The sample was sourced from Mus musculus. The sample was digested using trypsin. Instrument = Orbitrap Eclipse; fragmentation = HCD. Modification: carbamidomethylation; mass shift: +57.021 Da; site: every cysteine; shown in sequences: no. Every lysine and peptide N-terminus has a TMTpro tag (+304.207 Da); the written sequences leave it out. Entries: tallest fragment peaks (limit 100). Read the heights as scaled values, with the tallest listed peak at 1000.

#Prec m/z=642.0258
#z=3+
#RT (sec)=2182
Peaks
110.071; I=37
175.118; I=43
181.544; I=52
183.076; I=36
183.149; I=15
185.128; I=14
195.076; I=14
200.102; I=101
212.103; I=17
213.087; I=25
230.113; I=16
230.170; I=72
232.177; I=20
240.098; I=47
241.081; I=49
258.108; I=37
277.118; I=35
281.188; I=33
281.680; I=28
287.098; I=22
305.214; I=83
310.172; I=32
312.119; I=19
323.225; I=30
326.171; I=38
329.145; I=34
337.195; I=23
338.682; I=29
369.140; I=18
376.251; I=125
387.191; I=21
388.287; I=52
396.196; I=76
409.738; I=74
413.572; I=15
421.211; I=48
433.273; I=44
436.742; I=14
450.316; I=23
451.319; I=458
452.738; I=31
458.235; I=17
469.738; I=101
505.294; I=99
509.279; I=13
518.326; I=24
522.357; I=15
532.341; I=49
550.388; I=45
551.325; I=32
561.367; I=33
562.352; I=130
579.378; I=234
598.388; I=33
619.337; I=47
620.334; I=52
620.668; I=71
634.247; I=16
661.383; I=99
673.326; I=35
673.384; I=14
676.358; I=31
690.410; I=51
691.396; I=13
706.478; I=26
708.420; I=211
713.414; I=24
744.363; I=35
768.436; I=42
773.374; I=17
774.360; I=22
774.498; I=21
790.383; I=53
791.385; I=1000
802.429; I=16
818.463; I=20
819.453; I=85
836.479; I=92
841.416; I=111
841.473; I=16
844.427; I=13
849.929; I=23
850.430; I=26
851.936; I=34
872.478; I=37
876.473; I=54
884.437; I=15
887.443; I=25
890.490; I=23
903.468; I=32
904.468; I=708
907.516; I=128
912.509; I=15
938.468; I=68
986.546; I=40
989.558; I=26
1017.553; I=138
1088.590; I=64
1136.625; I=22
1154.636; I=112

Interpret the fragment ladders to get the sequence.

The neutral mass is 1923.056 Da for the 3+ precursor at m/z 642.0258.

y series, reading in from the C-terminus, initial value water plus a proton (19.018):
y1 451.319: +432.301 = K(+304.21)
y2 579.378: +128.059 = Q
y3 708.420: +129.042 = E
y4 836.479: +128.059 = Q
y5 907.516: +71.037 = A
From the end of the y ladder to the whole peptide (MH+): 1016.55 = residues not identified by this step

b ions, from the N-terminus, starting at a proton (1.007):
b1 376.251: +375.244 = A with the terminal +304.21
b2 505.294: +129.043 = E
b3 619.337: +114.043 = N
b4 676.358: +57.021 = G
b5 791.385: +115.027 = D
b6 904.468: +113.083 = L/I
b7 1017.553: +113.085 = L/I
b8 1088.590: +71.037 = A

The matched peptide is AENGDLIAQEQK, calculated mass 1923.056 Da. These steps cannot tell L from I.

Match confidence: 0.99
What each peak is:
791.385: b5
904.468: b6
451.319: y1
579.378: y2
708.420: y3
1017.553: b7
562.352: y2-NH3
907.516: y5
376.251: b1
200.102: internal AQ
505.294: b2
836.479: y4
819.453: y4-NH3
305.214: whole tag
409.738: y4-H2O²⁺
1088.590: b8
876.473: a6
690.410: y3-H2O
240.098: internal QE-H2O
619.337: b3
258.108: internal QE
329.145: internal AQE
561.367: y2-H2O
676.358: b4
281.680: y2-NH3²⁺
989.558: a7
887.443: b6-NH3
890.490: y5-NH3
287.098: internal NGD
774.360: b5-NH3
818.463: y4-H2O
773.374: b5-H2O
230.113: internal QE-CO
185.128: internal IA
691.396: y3-NH3